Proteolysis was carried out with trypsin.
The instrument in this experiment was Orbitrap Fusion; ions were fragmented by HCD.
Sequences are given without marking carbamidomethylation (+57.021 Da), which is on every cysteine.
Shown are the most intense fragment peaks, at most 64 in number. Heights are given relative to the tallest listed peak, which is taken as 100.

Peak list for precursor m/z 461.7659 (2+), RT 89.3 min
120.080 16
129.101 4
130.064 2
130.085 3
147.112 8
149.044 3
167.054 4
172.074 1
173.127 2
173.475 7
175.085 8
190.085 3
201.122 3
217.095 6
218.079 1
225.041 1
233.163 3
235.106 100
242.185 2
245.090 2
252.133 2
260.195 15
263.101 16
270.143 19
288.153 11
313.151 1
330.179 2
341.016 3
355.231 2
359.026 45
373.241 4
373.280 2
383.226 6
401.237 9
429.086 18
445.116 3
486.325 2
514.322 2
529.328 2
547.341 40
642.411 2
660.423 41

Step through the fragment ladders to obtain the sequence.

The neutral mass is 921.517 Da for the 2+ precursor at m/z 461.7659.

With water plus a proton (19.018) as the starting point, the y ladder from the C-terminus reads:
y1 147.112: +128.094 = K
y2 260.195: +113.083 = L/I
y3 373.280: +113.085 = L/I
y5 547.341: +174.061 = perhaps S + S
y6 660.423: +113.082 = L/I
Subtract the last y ion from the whole peptide (MH+): 262.10 = possibly D + F (order not shown)

Partial sequence: <262.10>L<174.061>LLK. L stands for leucine or isoleucine, which have the same mass.

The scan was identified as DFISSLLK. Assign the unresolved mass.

262.10: DF, 262.095 by calculation
174.061: SS, 174.064 by calculation
Its calculated mass is 921.517 Da, and the precursor gives 921.517.

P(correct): 99%
Assignments:
mz,ion
120.080,imm. F
129.101,y1-18
130.085,y1-17
147.112,y1
173.127,IS-28 internal
201.122,IS internal
235.106,a2
242.185,y2-18
245.090,b2-18
260.195,y2
263.101,b2
270.143,ISS-18 internal
288.153,ISS internal
373.280,y3
401.237,ISSL internal
529.328,y5-18
547.341,y5
642.411,y6-18
660.423,y6